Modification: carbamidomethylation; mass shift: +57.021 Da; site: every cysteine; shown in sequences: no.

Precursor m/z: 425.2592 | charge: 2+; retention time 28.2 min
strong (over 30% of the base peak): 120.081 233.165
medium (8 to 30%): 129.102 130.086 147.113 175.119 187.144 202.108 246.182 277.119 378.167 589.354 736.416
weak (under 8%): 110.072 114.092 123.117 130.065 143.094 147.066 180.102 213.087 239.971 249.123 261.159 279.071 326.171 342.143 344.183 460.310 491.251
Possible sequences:
- IFSLLEK 85%
Mods: none | Molecular formula: C41H68N8O11 | Mass error: +3.6 ppm | Bond coverage: 3 of 6 | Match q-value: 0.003 | Protein: WD repeat-containing protein 19 (WDR19, Q8NEZ3) | Taxon: Homo sapiens | Neutral mass: 848.504 Da
Fragment ions: 147.113 is y1; 589.354 is y5; 736.416 is y6; 261.159 is b2; 129.102 is y1-H2O; 130.086 is y1-NH3; 233.165 is a2; 120.081 is immonium F

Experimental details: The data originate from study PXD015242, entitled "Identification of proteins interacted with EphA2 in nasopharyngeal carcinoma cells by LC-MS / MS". The origin of the sample is Homo sapiens. Experimental condition: strain: 5-8F nasopharyngeal carcinoma cell line; material: cell lysate; health: nasopharyngeal carcinoma; extract: anti-EphA2 co-immunoprecipitate, SDS-PAGE in-gel tryptic digest. Digested with trypsin. Setup: Q Exactive, HCD.